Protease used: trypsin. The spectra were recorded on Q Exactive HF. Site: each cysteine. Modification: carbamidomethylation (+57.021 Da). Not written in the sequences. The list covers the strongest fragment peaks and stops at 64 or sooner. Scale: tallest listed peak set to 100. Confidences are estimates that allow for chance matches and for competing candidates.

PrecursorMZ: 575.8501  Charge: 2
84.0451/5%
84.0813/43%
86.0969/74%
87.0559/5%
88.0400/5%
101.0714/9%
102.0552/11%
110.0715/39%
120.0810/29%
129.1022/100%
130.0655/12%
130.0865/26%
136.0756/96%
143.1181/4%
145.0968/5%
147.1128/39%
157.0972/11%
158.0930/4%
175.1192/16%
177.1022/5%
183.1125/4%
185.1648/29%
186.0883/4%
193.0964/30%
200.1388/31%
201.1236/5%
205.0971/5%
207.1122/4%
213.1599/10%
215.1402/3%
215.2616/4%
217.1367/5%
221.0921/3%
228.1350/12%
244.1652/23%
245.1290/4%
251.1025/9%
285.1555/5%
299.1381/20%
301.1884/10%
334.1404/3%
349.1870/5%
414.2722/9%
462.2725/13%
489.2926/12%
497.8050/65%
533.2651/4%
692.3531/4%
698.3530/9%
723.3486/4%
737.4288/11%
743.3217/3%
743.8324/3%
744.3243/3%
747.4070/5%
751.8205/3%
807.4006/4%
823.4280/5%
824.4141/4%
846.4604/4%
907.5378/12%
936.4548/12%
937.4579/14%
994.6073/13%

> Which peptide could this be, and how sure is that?
GVPVRVELGPK
Match confidence: 99%

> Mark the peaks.
84.05: Imm-E-H2O; 84.08: Imm-K-NH3; 86.10: Imm-L/I; 102.06: Imm-E; 129.10: a2+; 130.09: y1-NH3+; 147.11: y1+; 157.10: b2+; 244.17: y2+; 301.19: y3+; 414.27: y4+; 489.29: y9-NH3++; 497.81: y9++; 737.43: b7+; 907.54: b9+; 994.61: y9+

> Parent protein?
Bifunctional glutamate/proline--tRNA ligase (A0A7M7QFY7), residues 1550 to 1560.

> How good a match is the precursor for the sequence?
-1.2 ppm, based on a calculated m/z of 575.8508.

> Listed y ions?
y1, y2, y3, y4 and y9.